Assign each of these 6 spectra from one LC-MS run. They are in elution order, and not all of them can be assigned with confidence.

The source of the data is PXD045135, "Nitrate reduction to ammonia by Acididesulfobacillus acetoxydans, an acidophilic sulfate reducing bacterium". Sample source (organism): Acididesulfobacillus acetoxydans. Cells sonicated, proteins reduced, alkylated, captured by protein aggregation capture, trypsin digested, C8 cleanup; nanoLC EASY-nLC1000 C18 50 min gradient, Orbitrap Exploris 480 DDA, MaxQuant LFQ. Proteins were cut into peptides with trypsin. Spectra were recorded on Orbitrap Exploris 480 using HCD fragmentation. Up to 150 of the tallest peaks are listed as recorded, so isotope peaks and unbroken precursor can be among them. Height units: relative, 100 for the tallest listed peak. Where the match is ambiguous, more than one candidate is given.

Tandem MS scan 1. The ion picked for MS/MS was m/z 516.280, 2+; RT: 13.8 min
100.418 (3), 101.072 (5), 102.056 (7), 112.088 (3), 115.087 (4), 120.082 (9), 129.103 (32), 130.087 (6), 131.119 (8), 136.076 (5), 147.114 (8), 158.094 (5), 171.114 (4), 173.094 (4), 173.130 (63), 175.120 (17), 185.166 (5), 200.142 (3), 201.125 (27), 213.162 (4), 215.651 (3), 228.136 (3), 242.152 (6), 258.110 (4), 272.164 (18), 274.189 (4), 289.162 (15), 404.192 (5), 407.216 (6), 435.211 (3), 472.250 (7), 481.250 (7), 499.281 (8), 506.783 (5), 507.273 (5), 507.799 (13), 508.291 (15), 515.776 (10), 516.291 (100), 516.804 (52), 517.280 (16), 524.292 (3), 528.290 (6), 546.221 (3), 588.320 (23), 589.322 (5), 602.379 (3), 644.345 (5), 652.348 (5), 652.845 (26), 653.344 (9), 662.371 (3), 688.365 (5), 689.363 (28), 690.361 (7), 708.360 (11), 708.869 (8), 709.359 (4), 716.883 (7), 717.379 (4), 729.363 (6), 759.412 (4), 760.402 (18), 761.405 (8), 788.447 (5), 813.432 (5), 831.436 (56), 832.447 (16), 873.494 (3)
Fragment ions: y1 +R at 175.120 | y3 +GG at 289.162 | y4 +N[+0.9840] at 404.192 | y6 +AI at 588.320 | y7 +T at 689.363 | y8 +A at 760.402 | y9 +A at 831.436 | b2 +SI at 201.125 | b3 +A at 272.164 | y1-NH3 at 158.094 | y9-H2O at 813.432 | y9-H2O++ at 407.216 | a2 at 173.130 | p-H2O++ at 507.273 | internal-AT at 173.094 | imm. R-NH3 at 112.088 | y6 isotope at 589.322 | y7 isotope at 690.361 | y8 isotope at 761.405 | y9 isotope at 832.447
Candidate: SIAATAIN[+0.9840]GGR (firm, 99%)

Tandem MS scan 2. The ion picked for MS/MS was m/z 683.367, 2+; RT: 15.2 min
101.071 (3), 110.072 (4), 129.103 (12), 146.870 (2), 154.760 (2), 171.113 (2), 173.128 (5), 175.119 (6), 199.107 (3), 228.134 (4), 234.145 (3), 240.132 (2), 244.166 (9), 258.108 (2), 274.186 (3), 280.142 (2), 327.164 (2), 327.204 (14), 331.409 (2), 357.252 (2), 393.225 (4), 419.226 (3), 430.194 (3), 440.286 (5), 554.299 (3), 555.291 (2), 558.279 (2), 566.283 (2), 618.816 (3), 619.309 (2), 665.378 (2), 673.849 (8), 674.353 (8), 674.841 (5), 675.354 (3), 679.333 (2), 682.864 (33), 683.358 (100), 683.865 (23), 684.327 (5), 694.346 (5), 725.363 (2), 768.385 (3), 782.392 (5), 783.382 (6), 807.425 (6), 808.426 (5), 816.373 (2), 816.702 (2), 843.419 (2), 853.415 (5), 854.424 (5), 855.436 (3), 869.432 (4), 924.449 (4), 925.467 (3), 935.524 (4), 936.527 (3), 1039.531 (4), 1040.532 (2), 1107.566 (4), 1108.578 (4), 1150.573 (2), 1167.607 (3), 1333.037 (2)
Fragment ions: y1 +R at 175.119 | y3 +FA at 393.225 | y6 +SVD at 694.346 | y7 +L at 807.425 | y8 +K at 935.524 | y10 +GD at 1107.566 | y10++ at 554.299 | y11++ +E at 618.816 | b4 at 430.194 | b5 +K at 558.279 | b2-H2O at 240.132 | p-H2O++ at 673.849 | p++ at 682.864 | p-H2O++ isotope at 674.353 | y7 isotope at 808.426 | y8 isotope at 936.527 | y10 isotope at 1108.578
Candidate: KEGDKLSVDFAR as its M+1 isotope (firm, 99%)

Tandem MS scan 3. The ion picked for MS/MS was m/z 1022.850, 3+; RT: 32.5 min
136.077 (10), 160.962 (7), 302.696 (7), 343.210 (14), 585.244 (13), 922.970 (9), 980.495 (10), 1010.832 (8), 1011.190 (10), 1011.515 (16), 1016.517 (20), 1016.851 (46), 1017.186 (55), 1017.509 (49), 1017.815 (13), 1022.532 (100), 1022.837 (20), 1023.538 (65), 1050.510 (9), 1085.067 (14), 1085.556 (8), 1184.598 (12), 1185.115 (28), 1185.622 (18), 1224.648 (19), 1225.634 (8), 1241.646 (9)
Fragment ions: y3 +PAR at 343.210 | y11 at 1224.648 | y17++ at 922.970 | y18++ +N[+0.9840] at 980.495 | y23++ at 1185.115 | y24++ +I at 1241.646 | b5 at 585.244 | p-H2O+++ at 1016.851 | imm. Y at 136.077 | p-H2O+++ isotope at 1017.186 | y23++ isotope at 1185.622
Candidate: QGDFHIGAAPIN[+0.9840]PSELGHNSSYVFALPAR (speculative, 25%) / QGDFHIGAAPINPSELGHNSSYVFALPAR as its M+1 isotope (speculative, 15%) / something else (tentative, 60%)

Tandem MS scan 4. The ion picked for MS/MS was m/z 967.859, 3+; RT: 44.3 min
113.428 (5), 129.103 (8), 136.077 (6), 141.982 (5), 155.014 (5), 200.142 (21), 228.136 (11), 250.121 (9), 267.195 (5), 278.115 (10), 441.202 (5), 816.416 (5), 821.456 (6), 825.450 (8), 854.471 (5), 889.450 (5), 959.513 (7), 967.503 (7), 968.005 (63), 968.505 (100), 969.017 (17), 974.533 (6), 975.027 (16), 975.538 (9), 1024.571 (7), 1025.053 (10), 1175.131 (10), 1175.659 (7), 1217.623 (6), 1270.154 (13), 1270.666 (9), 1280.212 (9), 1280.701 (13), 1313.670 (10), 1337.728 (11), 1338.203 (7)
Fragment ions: y9 at 889.450 | y17++ at 825.450 | y20++ +VTV at 975.027 | y21++ +V at 1024.571 | y24++ +DSV at 1175.131 | y26++ +PL at 1280.212 | y27++ +D at 1337.728 | b2 +NI at 228.136 | y1-H2O at 129.103 | y17-H2O++ at 816.416 | a2 at 200.142 | internal-DPLD at 441.202
Candidate: NIDPLDSVVVTVGQFSGGVKEN[+0.9840]VIAGSAK (speculative, 35%) / NIDPLDSVVVTVGQ[+0.9840]FSGGVKENVIAGSAK (speculative, 15%) / something else (tentative, 50%)

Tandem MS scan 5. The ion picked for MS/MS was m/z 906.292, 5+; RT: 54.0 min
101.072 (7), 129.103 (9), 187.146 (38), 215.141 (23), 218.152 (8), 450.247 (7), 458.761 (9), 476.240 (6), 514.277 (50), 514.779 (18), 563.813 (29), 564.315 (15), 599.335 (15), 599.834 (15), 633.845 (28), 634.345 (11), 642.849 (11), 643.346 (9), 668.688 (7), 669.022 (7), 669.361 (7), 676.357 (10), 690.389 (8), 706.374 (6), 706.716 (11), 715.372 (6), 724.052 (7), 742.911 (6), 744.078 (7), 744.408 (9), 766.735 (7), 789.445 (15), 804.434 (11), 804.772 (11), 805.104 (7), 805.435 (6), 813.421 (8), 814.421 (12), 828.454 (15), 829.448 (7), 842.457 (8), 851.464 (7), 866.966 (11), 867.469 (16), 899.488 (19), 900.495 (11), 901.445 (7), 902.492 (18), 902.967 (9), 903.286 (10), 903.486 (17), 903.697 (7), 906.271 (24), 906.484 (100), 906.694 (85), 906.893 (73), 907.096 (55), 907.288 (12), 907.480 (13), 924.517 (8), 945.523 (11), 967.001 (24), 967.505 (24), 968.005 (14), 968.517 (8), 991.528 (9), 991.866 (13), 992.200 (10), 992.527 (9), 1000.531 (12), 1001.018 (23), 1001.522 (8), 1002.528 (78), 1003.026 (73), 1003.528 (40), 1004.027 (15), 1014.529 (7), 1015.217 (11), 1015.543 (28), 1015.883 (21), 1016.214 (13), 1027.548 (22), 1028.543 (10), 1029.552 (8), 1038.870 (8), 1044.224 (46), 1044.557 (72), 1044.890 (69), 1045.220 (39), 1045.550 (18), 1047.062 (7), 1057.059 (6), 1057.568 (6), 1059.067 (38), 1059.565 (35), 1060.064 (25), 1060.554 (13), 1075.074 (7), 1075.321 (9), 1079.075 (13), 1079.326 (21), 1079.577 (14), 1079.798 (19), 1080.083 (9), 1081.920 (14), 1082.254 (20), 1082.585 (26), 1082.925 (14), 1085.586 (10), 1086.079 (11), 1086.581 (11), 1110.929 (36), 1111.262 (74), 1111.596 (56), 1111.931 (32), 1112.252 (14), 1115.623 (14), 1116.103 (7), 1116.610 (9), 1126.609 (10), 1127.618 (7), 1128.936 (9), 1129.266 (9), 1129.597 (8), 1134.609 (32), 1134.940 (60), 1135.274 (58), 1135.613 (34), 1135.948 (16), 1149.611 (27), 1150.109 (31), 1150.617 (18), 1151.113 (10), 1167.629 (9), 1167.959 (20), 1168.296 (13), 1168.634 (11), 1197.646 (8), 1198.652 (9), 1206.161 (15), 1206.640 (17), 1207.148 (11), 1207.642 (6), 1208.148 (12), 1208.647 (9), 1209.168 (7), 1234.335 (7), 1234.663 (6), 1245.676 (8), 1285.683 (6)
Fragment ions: nothing assigned
Candidate: unknown

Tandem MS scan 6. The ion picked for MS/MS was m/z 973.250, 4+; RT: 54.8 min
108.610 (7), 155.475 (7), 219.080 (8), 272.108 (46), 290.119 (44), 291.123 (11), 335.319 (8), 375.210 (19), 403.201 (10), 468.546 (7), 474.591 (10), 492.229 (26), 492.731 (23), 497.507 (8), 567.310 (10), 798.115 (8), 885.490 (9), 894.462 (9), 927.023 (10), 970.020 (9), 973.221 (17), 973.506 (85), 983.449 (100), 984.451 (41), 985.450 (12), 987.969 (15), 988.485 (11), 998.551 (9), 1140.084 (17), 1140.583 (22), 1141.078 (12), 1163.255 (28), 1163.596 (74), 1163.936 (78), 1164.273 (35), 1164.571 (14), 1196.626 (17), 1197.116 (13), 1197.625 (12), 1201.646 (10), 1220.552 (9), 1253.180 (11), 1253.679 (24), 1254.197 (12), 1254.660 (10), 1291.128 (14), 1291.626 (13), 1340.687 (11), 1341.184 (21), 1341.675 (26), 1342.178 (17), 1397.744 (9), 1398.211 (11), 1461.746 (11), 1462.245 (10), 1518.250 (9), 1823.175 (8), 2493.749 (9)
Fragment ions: y9 at 983.449 | y9++ at 492.229 | y18++ at 987.969 | y24++ at 1291.128 | y25++ +V at 1340.687 | y32+++ at 1163.255 | b2 +MS at 219.080 | b3 +A at 290.119 | b4 +L at 403.201 | b25++ at 1341.184 | b26++ +L at 1397.744 | b3-H2O at 272.108 | b19-NH3++ at 998.551 | a4 at 375.210 | b3 isotope at 291.123 | y9++ isotope at 492.731 | y9 isotope at 984.451 | y9 2nd isotope at 985.450 | y32+++ isotope at 1163.596 | y32+++ 2nd isotope at 1163.936 | y32+++ 3rd isotope at 1164.273 | y24++ isotope at 1291.626 | b25++ isotope at 1341.675 | b25++ 2nd isotope at 1342.178
Candidate: MSALPENLLLQVAAVLHDPVTTTDELIPSGETSSYR plus a sodium ion in place of a proton (+21.982 Da), site not determined (tentative, 40%) / something else (tentative, 60%)